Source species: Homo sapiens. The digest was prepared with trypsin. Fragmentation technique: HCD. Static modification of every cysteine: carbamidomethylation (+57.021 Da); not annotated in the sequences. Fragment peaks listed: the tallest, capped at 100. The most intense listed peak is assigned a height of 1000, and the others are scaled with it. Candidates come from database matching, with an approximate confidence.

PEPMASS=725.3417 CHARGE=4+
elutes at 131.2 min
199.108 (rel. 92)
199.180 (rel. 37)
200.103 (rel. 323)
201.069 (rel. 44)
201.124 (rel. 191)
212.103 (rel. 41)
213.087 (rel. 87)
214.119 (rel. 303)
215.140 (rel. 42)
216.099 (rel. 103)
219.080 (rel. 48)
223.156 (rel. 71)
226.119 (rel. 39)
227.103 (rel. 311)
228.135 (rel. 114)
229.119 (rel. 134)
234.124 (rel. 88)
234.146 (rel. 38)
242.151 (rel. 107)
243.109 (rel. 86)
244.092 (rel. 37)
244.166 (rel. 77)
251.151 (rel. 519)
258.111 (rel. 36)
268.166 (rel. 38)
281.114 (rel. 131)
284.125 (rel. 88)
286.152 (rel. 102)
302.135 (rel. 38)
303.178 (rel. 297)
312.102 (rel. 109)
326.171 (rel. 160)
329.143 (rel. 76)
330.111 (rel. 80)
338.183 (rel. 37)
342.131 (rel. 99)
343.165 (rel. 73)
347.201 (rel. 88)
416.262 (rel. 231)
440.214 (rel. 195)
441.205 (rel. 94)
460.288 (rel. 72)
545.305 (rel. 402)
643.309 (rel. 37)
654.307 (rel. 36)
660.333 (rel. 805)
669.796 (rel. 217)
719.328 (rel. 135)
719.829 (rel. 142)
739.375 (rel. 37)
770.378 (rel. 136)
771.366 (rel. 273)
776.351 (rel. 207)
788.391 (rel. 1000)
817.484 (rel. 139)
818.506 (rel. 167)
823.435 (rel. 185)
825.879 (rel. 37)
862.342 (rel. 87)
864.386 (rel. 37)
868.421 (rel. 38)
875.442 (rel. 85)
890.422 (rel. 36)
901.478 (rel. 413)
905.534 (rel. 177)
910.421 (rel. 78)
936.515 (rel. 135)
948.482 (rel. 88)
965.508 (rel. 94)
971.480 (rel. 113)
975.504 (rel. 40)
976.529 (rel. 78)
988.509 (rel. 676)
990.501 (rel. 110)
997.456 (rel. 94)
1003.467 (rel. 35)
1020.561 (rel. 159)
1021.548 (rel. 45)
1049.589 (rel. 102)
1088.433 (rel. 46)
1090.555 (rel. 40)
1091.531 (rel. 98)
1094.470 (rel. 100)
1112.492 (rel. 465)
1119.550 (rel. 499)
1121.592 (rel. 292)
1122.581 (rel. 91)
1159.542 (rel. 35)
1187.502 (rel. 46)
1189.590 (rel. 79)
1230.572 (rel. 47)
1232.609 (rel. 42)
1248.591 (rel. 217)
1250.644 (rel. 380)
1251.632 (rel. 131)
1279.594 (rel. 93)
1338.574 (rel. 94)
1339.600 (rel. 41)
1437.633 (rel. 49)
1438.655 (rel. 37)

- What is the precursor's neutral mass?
  Multiplying (m/z − 1.00728) by 4 gives a neutral mass of 2897.338 Da.

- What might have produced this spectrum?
  #1 LHSSKGEEEDPEVNVEMSLQDEIQR [99%]

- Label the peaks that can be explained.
  199.108: int(PE-CO) | 201.069: int(MS-H2O) | 201.124: int(SL) | 213.087: int(DP) | 214.119: int(VN) | 216.099: int(QD-CO) | 219.080: int(MS) | 223.156: a2 | 227.103: int(PE) | 229.119: int(EV) | 242.151: int(LQ) | 244.092: int(QD) | 251.151: b2 | 286.152: y2-NH3 | 303.178: y2 | 326.171: int(PEV) | 338.183: b3 | 342.131: int(EDP) | 416.262: y3 | 440.214: int(PEVN) | 545.305: y4 | 643.309: y5-NH3 | 660.333: y5 | 669.796: b12++ | 719.328: b13++ | 719.829: b13++ iso1 | 739.375: b7 | 770.378: y6-H2O | 771.366: y6-NH3 | 776.351: b14++ | 788.391: y6 | 825.879: b15++ | 868.421: b8 | 901.478: y7 | 971.480: y8-NH3 | 988.509: y8 | 997.456: b9 | 1094.470: b10-H2O | 1112.492: b10 | 1119.550: y9 | 1230.572: y10-H2O | 1248.591: y10 | 1338.574: b12

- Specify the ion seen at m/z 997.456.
  The annotation at m/z 997.456 is b9, which stands for the first 9 residues (LHSSKGEEE), charge 1+.

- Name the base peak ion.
  m/z 788.391 is y6: the last 6 residues (QDEIQR), charge 1+.